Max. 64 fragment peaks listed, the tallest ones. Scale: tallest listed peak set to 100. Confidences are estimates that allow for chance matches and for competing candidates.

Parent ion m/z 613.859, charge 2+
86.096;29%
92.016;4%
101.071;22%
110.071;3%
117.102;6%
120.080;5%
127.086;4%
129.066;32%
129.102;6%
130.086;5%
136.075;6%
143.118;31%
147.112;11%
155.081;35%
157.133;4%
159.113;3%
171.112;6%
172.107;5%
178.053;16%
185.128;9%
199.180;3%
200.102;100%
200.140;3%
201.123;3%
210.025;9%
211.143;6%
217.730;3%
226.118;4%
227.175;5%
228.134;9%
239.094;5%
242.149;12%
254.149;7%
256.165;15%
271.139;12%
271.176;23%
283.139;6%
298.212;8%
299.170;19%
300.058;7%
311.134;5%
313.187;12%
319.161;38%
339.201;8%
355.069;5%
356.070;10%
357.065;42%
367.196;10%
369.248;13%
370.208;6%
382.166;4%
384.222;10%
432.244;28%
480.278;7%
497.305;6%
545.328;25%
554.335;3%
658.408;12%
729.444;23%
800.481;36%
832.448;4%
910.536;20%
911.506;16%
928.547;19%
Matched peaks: y1 +K 147.112, y3 +GD 319.161, y4 +I 432.244, y5 +L 545.328, y6 +I 658.408, y7 +A 729.444, y8 +A 800.481, y9 +Q 928.547, b2 +GA 129.066, b3 +A 200.102, b4 +V 299.170, y1-H2O 129.102, y1-NH3 130.086, y9-H2O 910.536, a2 101.071, a3 172.107, a4 271.176, internal AV-CO 143.118, internal AI-CO 157.133, internal AV 171.112, internal AI 185.128, internal IL-CO 199.180, internal VQ-CO 200.140, internal IL 227.175, internal VQ 228.134, internal AAV 242.149, internal AAI 256.165, internal QAA 271.139, internal AIL 298.212, internal AAIL 369.248, internal AAVQ 370.208, internal QAAI 384.222, Imm-L/I 86.096
Peptide: GAAVQAAILIGDK, 0.99
Chemical formula: C54H95N15O17; Bond coverage: 10 of 12; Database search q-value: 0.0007; Termini: one end was not made by the enzyme; Residues the ladder does not order: G1-A2, G11-D12

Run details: Sample origin: Mus musculus. The digesting enzyme was trypsin. Instrument | Q Exactive HF. Fragments with a clear isotope pattern were recalculated as singly charged ions.